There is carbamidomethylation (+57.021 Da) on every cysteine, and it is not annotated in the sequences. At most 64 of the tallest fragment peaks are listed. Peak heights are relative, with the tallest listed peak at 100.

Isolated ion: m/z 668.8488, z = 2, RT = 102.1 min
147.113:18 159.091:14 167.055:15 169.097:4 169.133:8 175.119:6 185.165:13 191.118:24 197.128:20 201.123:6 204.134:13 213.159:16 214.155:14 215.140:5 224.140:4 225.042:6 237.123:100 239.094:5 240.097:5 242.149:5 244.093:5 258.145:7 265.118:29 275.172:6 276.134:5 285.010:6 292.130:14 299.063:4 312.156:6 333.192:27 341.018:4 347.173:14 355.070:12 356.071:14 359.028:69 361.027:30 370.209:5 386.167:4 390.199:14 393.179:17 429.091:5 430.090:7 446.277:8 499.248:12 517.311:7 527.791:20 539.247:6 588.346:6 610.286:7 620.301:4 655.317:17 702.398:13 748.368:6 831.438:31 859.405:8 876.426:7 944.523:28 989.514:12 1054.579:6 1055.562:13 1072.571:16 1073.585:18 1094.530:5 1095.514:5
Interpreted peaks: 237.123: a2 | 831.438: y7 | 265.118: b2 | 944.523: y8 | 333.192: y2 | 527.791: y9-H2O 2+ | 147.113: y1 | 393.179: b3 | 1072.571: y9 | 159.091: immonium W | 214.155: internal QI-CO | 292.130: internal YQ | 702.398: y6 | 1055.562: y9-NH3 | 446.277: y3 | 517.311: y4 | 1054.579: y9-H2O | 588.346: y5 | 370.209: internal NAAL | 244.093: internal EN | 242.149: internal QI | 386.167: internal ENAA
Ranking:
* TYQIENAALWK (confidence 99%)
PTMs: none
Calculated mass: 1335.6823 Da
Matched intensity: 46%
Source protein: Noncanonical pyrimidine nucleotidase, YjjG family (B9G79_08915, A0A1Z3N8A9)
Protein positions: 44-54
Protein's organism: Bdellovibrio bacteriovorus
Residues whose order the peaks leave open: T1-Y2

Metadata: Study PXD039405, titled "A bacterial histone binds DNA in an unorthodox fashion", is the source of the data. Recorded for this sample: organism: Bdellovibrio bacteriovorus; material: cells; extract: whole cell extract; method: Q Exactive, HCD, 120 min gradient. The enzyme used for digestion was trypsin. MS2 fragmentation method: HCD.